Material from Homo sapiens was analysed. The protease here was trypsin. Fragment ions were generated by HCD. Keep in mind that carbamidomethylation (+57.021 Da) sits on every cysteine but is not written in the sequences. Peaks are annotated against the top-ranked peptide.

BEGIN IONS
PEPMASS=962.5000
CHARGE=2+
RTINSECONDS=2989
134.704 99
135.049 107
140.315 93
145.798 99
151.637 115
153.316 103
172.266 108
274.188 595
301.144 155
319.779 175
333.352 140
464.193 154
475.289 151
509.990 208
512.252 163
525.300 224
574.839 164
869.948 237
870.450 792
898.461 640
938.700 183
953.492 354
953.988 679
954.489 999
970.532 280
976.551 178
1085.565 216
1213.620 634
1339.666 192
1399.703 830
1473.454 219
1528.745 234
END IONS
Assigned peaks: [(274.19, "y2"), (970.53, "y7"), (1085.57, "y8"), (1213.62, "y9"), (1399.70, "y10"), (1528.75, "y11"), (869.95, "y13^2"), (898.46, "y14^2"), (525.30, "b5"), (953.49, "parent-18^2"), (953.99, "parent-17^2"), (954.49, "parent-17^2+i")]
Rank 1: KGPLEWQDYIYKEVR
Confidence: firm, 99%
Monoisotopic mass: 1922.9890 Da
Matched intensity: 62%
Bond coverage: 8 of 14
Protein: Gem-associated protein 6 (GEMIN6, Q8WXD5)
Residues: 7-21